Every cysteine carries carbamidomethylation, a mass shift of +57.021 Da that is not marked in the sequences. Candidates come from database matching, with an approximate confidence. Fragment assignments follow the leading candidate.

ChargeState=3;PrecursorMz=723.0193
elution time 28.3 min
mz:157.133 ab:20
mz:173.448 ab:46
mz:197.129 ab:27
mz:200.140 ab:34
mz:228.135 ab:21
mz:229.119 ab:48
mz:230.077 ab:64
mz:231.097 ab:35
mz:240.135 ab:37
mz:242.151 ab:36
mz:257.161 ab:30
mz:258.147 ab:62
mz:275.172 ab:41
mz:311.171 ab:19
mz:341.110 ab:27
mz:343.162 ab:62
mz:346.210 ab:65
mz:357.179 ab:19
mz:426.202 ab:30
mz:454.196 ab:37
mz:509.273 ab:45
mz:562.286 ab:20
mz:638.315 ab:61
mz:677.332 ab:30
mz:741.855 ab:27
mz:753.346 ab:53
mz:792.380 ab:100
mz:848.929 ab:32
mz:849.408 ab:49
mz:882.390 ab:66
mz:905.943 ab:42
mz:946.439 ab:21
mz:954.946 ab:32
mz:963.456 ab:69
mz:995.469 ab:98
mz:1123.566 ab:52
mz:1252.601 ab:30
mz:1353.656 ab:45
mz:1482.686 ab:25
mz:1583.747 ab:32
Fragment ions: 200.140 -> internal NL-CO; 228.135 -> internal NL; 229.119 -> internal LD; 230.077 -> internal DN; 231.097 -> internal TE; 242.151 -> b(3); 257.161 -> y(2)-H2O; 258.147 -> y(2)-NH3; 275.172 -> y(2); 343.162 -> internal LDN; 346.210 -> y(3); 357.179 -> b(4); 454.196 -> b(5)-NH3; 509.273 -> y(4); 562.286 -> y(9)++; 638.315 -> y(5); 677.332 -> y(11)++; 741.855 -> y(12)++; 753.346 -> y(6); 792.380 -> y(13)++; 882.390 -> y(7); 905.943 -> y(15)++; 954.946 -> y(16)-NH3++; 963.456 -> y(16)++; 995.469 -> y(8); 1123.566 -> y(9); 1252.601 -> y(10); 1353.656 -> y(11); 1583.747 -> y(13)
Leading candidate: GALDNLTETEKLEDEYAQK
Probability correct: 99%
Elemental formula: C92H147N23O37
Calculated mass: 2166.0328 Da
Backbone bonds with an ion: 14 of 18
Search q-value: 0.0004
Protein: Bacterial extracellular solute-binding protein, family 7 (HMPREF0397_0438, D5RB53)
Neutral mass: 2166.036 Da
Order taken from the database: G1-L3, N5-L6, Q18-K19

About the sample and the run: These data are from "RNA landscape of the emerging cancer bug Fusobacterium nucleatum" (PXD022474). Sample source (organism): Fusobacterium nucleatum subsp. nucleatum ATCC 23726. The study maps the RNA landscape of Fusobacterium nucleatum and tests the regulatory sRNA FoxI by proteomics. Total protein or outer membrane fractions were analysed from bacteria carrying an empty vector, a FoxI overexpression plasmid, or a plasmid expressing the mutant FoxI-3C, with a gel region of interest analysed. Sample details: strain: ATCC 23726. Proteins were subjected to digestion with trypsin. Instrument: Orbitrap Fusion; fragmentation: HCD.